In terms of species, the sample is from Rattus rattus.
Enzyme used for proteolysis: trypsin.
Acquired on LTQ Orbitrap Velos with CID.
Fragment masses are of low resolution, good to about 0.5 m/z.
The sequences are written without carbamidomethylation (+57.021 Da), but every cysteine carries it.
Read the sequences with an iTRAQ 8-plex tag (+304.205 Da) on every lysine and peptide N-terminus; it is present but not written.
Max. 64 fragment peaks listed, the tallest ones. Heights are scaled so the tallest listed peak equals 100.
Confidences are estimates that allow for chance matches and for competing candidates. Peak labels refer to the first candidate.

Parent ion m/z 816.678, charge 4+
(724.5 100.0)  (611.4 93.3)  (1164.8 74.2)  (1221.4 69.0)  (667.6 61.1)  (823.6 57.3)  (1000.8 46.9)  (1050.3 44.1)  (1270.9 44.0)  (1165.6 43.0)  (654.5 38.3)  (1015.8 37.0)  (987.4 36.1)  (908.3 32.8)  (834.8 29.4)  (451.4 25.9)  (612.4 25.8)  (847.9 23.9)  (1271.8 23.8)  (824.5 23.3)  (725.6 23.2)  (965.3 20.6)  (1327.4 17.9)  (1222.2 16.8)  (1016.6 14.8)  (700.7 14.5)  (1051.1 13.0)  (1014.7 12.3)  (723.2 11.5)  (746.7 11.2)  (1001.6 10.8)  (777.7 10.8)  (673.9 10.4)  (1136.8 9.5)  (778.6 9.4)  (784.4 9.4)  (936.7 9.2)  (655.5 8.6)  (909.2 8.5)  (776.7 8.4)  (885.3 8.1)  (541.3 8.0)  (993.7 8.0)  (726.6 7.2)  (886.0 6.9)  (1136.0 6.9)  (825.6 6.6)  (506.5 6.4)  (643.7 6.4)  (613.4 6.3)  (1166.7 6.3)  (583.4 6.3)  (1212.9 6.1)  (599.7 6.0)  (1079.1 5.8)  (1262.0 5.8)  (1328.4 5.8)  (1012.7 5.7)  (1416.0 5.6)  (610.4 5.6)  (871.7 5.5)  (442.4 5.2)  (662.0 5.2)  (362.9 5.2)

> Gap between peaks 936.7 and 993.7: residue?
The gap is 57.0, which matches glycine (G), residue mass 57.0.

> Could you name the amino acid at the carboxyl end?
K, that is, lysine.

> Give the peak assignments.
724.5	y3
611.4	y2
1164.8	b19(2+)
1221.4	b20(2+)
823.6	y4
1000.8	b15(2+)
1050.3	b16(2+)
1270.9	b21(2+)
654.5	b3
908.3	b13(2+)
834.8	b12(2+)
451.4	y1
824.5	y4+i
725.6	y3+i
965.3	b14(2+)
1327.4	b22(2+)
936.7	y5
655.5	b3+i
541.3	b2
993.7	y6
1136.0	b18(2+)
583.4	y8(2+)
442.4	b1
362.9	y3(2+)

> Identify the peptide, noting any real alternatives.
HVIPM[+15.9949]NPNTDDLFNAVGDGIVLCK - confident

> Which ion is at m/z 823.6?
The peak at m/z 823.6 comes from y4, that is, the last 4 residues (VLCK), charge 1+.

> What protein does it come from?
Lymphocyte cytosolic protein 1 (Lcp1, A0A8I6G984, Rattus norvegicus), residues 234 to 257.